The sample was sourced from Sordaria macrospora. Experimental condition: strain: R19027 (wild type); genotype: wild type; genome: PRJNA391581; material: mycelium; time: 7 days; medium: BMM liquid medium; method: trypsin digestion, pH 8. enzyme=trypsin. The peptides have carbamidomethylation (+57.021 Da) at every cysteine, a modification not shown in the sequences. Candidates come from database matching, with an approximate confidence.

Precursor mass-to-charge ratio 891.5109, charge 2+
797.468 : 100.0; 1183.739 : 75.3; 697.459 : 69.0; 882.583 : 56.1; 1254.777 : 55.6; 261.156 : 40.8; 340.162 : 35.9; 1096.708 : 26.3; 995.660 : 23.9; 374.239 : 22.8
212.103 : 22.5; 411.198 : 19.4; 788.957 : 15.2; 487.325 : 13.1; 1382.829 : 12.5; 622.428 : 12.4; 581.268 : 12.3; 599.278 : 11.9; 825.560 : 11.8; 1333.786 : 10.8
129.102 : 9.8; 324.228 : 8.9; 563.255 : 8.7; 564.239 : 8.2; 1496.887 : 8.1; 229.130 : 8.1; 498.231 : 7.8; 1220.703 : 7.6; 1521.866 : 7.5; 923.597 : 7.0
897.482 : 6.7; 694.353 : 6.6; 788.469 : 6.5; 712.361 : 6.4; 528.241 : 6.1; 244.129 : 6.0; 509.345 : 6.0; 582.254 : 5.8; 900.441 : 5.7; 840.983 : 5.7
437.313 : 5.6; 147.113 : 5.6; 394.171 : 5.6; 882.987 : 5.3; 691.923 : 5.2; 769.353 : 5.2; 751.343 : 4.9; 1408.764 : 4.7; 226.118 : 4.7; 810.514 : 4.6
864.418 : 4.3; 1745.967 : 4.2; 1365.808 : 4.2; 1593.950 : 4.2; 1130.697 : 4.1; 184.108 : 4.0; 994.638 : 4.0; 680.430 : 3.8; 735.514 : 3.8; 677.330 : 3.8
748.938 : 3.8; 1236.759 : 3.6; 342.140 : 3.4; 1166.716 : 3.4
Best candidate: TSPNQASTIGKPLLINK [0.99]
Modified residues: none
Error: +1.4 ppm
Bonds covered: 15 of 16
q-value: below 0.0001
Protein match: phenylalanine--tRNA ligase (SMACR_05125, A0A8S8ZUV8)
Protein's organism: Sordaria macrospora
Measured neutral mass: 1781.007 Da
Stretches of unproven order: P12-L13
Peak assignments:
797.468 : 100.0 "y15++"; 1183.739 : 75.3 "y11"; 697.459 : 69.0 "y6"; 882.583 : 56.1 "y8"; 1254.777 : 55.6 "y12"; 261.156 : 40.8 "y2"; 340.162 : 35.9 "int(PNQ)"; 1096.708 : 26.3 "y10"; 995.660 : 23.9 "y9"; 374.239 : 22.8 "y3"
212.103 : 22.5 "int(PN)"; 411.198 : 19.4 "int(PNQA)"; 788.957 : 15.2 "y15-NH3++"; 487.325 : 13.1 "y4"; 1382.829 : 12.5 "y13"; 622.428 : 12.4 "n/a"; 581.268 : 12.3 "b6-H2O"; 599.278 : 11.9 "b6"; 825.560 : 11.8 "y7"; 1333.786 : 10.8 "n/a"
129.102 : 9.8 "y1-H2O"; 324.228 : 8.9 "int(PLL)"; 563.255 : 8.7 "n/a"; 564.239 : 8.2 "n/a"; 1496.887 : 8.1 "y14"; 229.130 : 8.1 "n/a"; 498.231 : 7.8 "int(PNQAS)"; 1220.703 : 7.6 "n/a"; 1521.866 : 7.5 "b15"; 923.597 : 7.0 "n/a"
897.482 : 6.7 "n/a"; 694.353 : 6.6 "n/a"; 788.469 : 6.5 "y15-H2O++"; 712.361 : 6.4 "n/a"; 528.241 : 6.1 "b5"; 244.129 : 6.0 "y2-NH3"; 509.345 : 6.0 "n/a"; 582.254 : 5.8 "b6-NH3"; 900.441 : 5.7 "b9"; 840.983 : 5.7 "y16++"
437.313 : 5.6 "int(PLLI)"; 147.113 : 5.6 "y1"; 394.171 : 5.6 "n/a"; 882.987 : 5.3 "precursor-NH3++"; 691.923 : 5.2 "y13++"; 769.353 : 5.2 "b8-H2O"; 751.343 : 4.9 "n/a"; 1408.764 : 4.7 "b14"; 226.118 : 4.7 "n/a"; 810.514 : 4.6 "n/a"
864.418 : 4.3 "n/a"; 1745.967 : 4.2 "n/a"; 1365.808 : 4.2 "y13-NH3"; 1593.950 : 4.2 "y15"; 1130.697 : 4.1 "n/a"; 184.108 : 4.0 "int(PN-CO)"; 994.638 : 4.0 "n/a"; 680.430 : 3.8 "y6-NH3"; 735.514 : 3.8 "n/a"; 677.330 : 3.8 "n/a"
748.938 : 3.8 "y14++"; 1236.759 : 3.6 "y12-H2O"; 342.140 : 3.4 "n/a"; 1166.716 : 3.4 "y11-NH3"